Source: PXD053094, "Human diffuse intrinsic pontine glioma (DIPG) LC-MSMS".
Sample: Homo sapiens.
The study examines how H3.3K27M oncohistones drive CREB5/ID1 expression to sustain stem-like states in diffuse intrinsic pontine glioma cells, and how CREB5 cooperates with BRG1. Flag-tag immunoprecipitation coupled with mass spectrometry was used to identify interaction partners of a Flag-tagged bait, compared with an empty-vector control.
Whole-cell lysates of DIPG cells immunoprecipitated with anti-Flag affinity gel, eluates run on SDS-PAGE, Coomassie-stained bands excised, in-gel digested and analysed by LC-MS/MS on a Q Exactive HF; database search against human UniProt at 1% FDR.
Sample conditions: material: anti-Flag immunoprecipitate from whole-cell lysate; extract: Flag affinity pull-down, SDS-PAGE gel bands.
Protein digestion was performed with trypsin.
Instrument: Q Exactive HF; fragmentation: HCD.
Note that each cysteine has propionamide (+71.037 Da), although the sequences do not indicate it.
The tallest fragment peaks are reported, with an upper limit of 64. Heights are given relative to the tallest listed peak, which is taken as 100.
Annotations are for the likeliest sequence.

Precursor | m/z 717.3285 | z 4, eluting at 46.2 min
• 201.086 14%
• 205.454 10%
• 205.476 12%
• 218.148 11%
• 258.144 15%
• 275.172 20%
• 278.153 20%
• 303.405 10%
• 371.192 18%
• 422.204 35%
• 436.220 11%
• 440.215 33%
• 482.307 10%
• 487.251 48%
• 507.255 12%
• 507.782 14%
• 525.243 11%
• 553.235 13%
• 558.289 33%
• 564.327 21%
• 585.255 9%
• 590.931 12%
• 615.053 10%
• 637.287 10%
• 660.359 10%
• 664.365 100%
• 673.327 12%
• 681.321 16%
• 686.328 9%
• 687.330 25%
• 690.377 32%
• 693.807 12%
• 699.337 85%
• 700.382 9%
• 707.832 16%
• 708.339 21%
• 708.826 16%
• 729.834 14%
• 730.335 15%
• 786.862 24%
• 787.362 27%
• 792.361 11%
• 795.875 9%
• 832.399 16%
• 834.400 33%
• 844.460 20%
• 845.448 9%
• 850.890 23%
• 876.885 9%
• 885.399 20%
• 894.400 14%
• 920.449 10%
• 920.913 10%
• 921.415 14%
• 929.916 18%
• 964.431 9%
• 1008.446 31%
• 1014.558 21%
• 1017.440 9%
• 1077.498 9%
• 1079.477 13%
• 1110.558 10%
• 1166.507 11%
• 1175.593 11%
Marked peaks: 275.172 = y2 +QK | 487.251 = y4 +PD | 558.289 = y5 +A | 687.330 = y6 +E | 834.400 = y7 +F | 1008.446 = y8 +C | 1079.477 = y9 +A | 1166.507 = y10 +S | 920.449 = b8 | 729.834 = b13(2+) | 786.862 = b14(2+) +N | 850.890 = b15(2+) +Q | 894.400 = b16(2+) +S | 929.916 = b17(2+) +A | 258.144 = y2-17 | 885.399 = b16-18(2+) | 920.913 = b17-18(2+) | 921.415 = b17-17(2+) | 730.335 = b13(2+) isotope | 787.362 = b14(2+) isotope
Top candidate: SVEDVRPHHTDANNQSACFEAPDQK
How sure: 90%
Other possibilities: -
Modifications: only the fixed ones | Bonds covered: 11 of 24 | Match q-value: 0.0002 | Measured neutral mass: 2865.285 Da